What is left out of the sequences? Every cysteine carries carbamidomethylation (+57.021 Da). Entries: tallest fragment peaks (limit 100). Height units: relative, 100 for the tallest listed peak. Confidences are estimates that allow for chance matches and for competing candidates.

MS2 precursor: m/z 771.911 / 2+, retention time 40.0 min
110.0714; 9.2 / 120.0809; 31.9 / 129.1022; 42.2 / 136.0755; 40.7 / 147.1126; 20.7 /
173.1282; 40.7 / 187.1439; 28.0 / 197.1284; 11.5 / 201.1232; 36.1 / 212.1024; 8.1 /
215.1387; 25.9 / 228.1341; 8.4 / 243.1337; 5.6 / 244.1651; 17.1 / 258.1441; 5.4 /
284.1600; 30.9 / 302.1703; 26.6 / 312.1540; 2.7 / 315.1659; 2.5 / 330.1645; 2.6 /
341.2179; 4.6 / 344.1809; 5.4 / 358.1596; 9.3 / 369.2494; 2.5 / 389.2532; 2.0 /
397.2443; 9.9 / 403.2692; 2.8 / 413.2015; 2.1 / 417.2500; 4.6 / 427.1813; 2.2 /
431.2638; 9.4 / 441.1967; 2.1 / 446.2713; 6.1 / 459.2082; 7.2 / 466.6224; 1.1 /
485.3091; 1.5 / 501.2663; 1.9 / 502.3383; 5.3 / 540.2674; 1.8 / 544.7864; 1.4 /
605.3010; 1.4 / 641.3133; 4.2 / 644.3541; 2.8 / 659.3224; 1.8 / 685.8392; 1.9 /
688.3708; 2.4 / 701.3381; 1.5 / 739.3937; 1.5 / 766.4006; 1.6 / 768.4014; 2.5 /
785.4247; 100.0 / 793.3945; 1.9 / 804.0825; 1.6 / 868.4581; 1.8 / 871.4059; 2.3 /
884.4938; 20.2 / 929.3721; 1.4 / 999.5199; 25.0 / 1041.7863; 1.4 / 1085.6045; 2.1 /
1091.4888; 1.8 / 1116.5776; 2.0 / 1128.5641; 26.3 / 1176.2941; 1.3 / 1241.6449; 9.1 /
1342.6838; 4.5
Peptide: SLTLEDVPNQGTIR (secure)
Explained intensity: 64%; Cleavages seen: 9 of 13
Assignments:
173.1282,a2
187.1439,int. LT-CO
197.1284,int. VP
201.1232,b2
212.1024,int. PN
215.1387,int. LT
243.1337,int. LE
284.1600,b3-H2O
302.1703,b3
312.1540,int. DVP
344.1809,int. TLE
358.1596,int. LED
389.2532,y3
397.2443,b4-H2O
441.1967,int. EDVP
446.2713,y4
459.2082,int. TLED
641.3133,b6-H2O
659.3224,b6
688.3708,y6
768.4014,y7-NH3
785.4247,y7
884.4938,y8
999.5199,y9
1128.5641,y10
1241.6449,y11
1342.6838,y12

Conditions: Proteolytic enzyme: trypsin. Instrument | Q Exactive HF.